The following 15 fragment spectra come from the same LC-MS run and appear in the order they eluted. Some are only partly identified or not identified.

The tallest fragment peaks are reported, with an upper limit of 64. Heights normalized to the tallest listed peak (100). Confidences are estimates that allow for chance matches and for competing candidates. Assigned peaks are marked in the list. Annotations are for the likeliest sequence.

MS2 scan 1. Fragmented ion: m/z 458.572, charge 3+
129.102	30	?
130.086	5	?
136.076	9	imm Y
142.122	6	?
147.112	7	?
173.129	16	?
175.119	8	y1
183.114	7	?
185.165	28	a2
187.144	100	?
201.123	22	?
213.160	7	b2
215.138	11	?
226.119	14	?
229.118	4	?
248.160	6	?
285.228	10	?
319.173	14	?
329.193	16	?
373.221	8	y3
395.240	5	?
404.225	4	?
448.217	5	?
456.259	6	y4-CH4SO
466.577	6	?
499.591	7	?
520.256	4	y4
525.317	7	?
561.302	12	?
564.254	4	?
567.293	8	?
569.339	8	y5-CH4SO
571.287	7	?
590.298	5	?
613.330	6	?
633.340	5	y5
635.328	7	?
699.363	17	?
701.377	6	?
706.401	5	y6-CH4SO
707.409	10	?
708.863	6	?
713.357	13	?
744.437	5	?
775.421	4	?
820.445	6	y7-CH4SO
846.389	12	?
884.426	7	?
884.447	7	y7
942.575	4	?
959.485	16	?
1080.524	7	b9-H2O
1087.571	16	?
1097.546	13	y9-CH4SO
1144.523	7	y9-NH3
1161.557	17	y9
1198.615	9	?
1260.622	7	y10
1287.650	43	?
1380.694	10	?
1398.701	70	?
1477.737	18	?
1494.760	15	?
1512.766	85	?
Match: LVNYNHLM(+15.99)PTR, probability 0.90

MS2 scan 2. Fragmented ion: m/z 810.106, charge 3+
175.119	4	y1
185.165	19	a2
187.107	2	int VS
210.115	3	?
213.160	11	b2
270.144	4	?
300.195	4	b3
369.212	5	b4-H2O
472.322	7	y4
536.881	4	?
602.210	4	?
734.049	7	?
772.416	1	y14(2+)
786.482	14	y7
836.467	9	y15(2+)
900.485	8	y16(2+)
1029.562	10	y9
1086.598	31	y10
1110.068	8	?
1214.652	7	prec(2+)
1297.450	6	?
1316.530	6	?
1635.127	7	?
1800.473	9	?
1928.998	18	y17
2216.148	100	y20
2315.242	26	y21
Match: IVSSIEQKEEAKGNESQVALIR, probability 0.99

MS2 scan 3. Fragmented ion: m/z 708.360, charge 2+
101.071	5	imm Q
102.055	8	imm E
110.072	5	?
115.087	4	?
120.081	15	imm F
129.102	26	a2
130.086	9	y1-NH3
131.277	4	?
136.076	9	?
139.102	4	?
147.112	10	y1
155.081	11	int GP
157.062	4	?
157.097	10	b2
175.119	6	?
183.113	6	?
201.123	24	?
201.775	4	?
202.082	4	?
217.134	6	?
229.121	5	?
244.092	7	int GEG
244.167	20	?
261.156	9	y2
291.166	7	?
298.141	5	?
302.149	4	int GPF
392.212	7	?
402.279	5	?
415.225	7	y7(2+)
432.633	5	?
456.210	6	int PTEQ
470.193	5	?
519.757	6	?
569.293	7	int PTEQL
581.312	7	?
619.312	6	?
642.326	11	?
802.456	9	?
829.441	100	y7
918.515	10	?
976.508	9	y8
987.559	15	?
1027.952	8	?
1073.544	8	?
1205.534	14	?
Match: VGEGPFPTEQLNK, probability 0.99

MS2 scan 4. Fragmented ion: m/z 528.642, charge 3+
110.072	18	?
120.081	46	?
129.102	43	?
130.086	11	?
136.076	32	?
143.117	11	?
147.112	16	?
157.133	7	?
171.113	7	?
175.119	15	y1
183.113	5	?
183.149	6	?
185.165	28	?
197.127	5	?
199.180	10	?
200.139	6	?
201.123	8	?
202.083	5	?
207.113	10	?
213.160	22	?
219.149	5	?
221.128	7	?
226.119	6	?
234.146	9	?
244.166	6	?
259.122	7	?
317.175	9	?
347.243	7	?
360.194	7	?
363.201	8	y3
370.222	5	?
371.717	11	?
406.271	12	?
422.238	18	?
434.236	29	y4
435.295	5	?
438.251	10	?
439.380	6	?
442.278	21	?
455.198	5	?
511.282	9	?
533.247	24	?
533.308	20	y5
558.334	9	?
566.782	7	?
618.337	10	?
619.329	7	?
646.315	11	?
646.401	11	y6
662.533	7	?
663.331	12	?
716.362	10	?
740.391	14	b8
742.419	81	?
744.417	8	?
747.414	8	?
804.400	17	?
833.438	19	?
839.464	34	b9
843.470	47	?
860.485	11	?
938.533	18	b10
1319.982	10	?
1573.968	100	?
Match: ASGLKPDAVVLVATSR, probability 0.90

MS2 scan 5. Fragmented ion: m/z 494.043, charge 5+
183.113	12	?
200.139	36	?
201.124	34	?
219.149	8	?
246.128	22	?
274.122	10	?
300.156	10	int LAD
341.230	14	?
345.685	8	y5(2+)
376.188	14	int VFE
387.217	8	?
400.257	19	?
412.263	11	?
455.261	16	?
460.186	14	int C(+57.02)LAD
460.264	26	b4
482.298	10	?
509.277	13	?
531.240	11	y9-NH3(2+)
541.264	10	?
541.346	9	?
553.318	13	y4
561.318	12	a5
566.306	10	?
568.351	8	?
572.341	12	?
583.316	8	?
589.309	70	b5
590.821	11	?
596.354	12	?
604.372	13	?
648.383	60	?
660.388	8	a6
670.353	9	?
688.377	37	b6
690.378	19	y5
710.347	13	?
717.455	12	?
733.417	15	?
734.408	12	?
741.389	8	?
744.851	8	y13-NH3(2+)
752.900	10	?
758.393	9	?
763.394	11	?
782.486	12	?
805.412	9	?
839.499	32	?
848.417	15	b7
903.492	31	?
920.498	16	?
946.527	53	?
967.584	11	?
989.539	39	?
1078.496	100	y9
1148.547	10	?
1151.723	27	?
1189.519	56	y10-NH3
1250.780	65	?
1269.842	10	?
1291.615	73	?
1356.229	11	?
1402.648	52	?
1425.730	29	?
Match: GRVFEVC(+57.02)LADLQGSEDHSYRK, probability 0.90
Likely co-fragmented peptide: RLAAPSHWM(+15.99)LDKLSGTYAPRPSAGPHK (6+, m/z 494.26): 341.230 b3; 596.354 b6; 733.417 b7; 946.527 y9; 1425.730 y14

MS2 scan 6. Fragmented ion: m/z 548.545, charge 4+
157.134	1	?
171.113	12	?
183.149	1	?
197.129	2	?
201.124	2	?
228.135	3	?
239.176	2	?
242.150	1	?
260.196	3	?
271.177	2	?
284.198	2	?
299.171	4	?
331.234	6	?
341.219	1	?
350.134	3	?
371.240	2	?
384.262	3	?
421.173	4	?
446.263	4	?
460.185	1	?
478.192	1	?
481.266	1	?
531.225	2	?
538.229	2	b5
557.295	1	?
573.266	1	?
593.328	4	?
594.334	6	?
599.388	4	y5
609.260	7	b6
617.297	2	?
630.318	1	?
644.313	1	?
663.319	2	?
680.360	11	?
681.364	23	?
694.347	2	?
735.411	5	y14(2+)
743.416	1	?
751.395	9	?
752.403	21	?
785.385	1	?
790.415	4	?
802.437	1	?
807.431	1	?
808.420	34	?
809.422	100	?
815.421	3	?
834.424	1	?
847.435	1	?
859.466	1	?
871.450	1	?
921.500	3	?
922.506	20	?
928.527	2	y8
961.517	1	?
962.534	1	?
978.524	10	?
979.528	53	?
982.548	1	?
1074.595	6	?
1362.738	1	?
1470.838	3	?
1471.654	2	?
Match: HEAAEALGALGDKESLPLLEK, probability 0.90

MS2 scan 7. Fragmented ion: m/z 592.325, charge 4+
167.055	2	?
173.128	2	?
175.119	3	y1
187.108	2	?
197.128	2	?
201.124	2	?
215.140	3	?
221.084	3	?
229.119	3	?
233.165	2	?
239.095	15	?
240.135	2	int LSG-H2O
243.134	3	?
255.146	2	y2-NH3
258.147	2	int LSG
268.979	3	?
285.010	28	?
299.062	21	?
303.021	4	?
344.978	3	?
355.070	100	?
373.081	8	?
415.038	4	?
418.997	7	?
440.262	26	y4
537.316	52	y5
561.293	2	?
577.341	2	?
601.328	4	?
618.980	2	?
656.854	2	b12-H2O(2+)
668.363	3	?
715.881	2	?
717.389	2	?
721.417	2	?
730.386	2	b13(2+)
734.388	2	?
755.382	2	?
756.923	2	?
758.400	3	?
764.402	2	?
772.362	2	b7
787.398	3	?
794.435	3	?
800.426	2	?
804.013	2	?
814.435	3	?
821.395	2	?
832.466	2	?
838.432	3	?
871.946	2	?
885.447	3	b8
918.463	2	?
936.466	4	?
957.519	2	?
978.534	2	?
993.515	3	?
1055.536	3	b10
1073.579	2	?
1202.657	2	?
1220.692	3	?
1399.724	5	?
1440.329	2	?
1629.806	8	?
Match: AQTKDNNLLGKFELSGIPPAPR, probability 0.90

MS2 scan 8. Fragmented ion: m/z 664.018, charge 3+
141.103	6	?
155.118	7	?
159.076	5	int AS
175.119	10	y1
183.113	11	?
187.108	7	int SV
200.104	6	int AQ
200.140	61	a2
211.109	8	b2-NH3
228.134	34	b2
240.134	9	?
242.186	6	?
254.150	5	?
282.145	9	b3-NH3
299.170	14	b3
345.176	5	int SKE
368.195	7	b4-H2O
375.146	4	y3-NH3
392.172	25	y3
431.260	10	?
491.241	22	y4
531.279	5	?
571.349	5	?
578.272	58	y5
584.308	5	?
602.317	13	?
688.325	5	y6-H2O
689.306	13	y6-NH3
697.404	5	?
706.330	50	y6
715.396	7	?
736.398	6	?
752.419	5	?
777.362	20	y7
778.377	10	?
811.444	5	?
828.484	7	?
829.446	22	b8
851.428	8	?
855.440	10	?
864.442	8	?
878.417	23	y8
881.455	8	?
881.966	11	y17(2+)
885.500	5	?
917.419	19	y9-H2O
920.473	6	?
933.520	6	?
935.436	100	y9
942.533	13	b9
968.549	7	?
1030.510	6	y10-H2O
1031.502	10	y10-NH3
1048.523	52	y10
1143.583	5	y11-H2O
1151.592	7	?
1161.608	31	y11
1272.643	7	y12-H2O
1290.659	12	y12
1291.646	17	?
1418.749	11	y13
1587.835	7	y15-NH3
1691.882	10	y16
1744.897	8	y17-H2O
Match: NLASVSKEILGTAQSVGC(+57.02)R, probability 0.99

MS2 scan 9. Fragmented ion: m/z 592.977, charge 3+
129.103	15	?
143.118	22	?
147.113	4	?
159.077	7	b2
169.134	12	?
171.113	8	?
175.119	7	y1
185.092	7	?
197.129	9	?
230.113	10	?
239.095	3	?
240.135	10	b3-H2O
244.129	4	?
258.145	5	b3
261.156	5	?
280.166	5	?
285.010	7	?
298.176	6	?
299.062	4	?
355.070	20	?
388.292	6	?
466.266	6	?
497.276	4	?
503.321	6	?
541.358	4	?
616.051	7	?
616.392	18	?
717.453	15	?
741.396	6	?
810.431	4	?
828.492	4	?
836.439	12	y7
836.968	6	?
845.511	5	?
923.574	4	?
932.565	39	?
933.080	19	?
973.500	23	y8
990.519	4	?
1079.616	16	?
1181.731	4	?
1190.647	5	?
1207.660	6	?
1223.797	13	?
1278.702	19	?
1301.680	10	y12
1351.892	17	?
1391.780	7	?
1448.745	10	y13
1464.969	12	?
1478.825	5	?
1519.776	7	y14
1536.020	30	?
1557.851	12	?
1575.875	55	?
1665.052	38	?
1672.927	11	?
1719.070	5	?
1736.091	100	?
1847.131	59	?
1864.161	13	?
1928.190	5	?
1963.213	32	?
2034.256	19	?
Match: GTVAFASGLHGWAFTVR, probability 0.90

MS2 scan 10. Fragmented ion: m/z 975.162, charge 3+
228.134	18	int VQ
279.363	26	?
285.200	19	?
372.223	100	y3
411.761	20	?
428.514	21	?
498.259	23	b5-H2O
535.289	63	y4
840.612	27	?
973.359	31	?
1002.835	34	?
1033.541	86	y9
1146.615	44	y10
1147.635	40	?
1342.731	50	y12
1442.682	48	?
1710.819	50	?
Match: TVESVNVIISTYC(+57.02)DPVLGDVQVYPQK, probability 0.60 or other, probability 0.40

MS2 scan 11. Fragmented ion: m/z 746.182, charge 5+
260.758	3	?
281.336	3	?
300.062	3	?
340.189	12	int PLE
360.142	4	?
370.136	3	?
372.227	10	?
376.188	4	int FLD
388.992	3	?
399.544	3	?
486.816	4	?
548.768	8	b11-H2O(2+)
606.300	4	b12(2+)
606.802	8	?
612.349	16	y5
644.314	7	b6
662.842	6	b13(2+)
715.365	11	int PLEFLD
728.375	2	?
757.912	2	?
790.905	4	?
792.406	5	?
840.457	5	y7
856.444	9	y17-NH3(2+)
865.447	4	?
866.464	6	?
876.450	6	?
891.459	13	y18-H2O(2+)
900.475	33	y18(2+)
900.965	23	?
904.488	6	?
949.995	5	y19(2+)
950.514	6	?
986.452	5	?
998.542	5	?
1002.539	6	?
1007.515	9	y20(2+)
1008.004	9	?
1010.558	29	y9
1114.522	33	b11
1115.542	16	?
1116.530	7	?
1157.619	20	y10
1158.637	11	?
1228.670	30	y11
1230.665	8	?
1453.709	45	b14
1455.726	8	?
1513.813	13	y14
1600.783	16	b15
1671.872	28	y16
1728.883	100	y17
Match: LDAGMRPGSTQPLEFLDVAGGTGDIAFGLLDHAEKK, probability 0.90

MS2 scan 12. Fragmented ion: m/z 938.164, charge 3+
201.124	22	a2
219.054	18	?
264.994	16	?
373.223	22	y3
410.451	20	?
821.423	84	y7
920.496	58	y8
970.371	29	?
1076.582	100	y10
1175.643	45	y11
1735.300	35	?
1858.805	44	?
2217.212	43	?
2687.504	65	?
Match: EVVEAATVVDTPPMVVVGVVGYVETPR, probability 0.60 or other, probability 0.40

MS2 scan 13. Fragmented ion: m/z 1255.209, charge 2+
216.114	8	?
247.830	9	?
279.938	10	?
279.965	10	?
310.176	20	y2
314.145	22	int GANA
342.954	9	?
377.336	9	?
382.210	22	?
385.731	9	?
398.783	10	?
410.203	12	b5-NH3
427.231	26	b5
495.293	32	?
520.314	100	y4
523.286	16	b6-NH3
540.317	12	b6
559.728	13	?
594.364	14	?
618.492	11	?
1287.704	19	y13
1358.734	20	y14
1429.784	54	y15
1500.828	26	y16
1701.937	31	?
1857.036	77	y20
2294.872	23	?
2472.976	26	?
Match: LGANAILGVSLAAANAAAAAQGIPLYK, probability 0.90

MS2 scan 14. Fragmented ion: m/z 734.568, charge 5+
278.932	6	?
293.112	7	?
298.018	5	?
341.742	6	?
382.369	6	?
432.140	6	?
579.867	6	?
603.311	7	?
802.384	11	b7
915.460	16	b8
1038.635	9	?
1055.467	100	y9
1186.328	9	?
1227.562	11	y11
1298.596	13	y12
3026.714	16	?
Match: IVSDWSNIVVAYEPVWAIGTGLAATPEDAEETHK, probability 0.60 or other, probability 0.40

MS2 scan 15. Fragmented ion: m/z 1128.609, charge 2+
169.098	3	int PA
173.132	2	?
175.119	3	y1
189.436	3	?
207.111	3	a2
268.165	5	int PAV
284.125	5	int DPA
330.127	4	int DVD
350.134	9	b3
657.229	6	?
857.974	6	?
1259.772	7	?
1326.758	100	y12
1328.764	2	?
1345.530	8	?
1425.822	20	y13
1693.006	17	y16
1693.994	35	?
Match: YADVDPAVVPLTESLALVIDR, probability 0.90

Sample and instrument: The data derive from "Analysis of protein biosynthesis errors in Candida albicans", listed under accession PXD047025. The specimen is from Candida albicans. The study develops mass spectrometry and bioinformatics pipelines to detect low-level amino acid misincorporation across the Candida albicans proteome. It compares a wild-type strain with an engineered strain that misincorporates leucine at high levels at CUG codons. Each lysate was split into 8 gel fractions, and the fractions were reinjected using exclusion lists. Glass-bead lysis, then 12% SDS-PAGE with 8 gel fractions per lane and in-gel tryptic digestion. C18 nanoLC with a 92 min gradient on a Q Exactive, DDA top-10 HCD. Reinjections used exclusion lists of the most abundant peptides. The sample: strain: T0; genotype: wild type; material: cells; medium: YPD; time: exponential phase (OD 1.0-1.5). The digest was prepared with trypsin. Measured on Q Exactive.